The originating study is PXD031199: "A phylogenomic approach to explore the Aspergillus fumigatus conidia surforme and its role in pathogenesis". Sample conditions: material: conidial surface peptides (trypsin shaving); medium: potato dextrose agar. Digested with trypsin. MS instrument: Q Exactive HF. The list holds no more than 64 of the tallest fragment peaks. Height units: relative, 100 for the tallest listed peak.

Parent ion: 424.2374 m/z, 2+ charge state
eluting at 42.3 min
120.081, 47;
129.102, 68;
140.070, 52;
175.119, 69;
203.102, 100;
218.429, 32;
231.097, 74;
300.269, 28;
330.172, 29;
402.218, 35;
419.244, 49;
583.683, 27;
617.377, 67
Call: TEVVPFR (90%)
PTMs: none
Elemental formula: C39H62N10O11
Calculated mass: 846.4600 Da
Precursor mass error: +0.3 ppm
Bond coverage: 4 of 6
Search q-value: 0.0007
Order not shown by the fragments: T1-E2, P5-F6
Assigned peaks:
a2: 203.102
b2: 231.097
y1: 175.119
y5: 617.377
y3: 419.244
F immonium: 120.081
y3-NH3: 402.218
b3: 330.172